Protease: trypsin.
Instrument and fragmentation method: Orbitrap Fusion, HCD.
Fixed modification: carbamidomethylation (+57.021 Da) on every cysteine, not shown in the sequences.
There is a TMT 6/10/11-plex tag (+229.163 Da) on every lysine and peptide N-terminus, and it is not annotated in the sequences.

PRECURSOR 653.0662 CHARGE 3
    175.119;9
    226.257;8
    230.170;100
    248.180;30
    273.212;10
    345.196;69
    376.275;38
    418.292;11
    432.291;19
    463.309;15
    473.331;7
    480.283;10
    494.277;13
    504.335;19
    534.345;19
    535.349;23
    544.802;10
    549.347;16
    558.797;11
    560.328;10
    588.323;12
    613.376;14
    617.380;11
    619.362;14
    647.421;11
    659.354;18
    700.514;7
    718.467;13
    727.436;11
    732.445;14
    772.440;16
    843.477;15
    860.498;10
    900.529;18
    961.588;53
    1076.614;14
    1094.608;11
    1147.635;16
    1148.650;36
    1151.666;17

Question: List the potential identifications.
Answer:
1. IKYPHQLDQK, probability 99%

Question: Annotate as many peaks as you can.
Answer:
* 230.170 = cleaved tag
* 376.275 = y1
* 432.291 = b3^2+
* 504.335 = y2
* 549.347 = b5^2+
* 613.376 = b6^2+
* 619.362 = y3
* 700.514 = b2
* 727.436 = b8^2+
* 732.445 = y4
* 843.477 = y5-NH3
* 860.498 = y5
* 1076.614 = y7-H2O
* 1094.608 = y7

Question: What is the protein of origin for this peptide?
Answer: Tubulin-specific chaperone E (TBCE, Q15813), residues 450 to 459.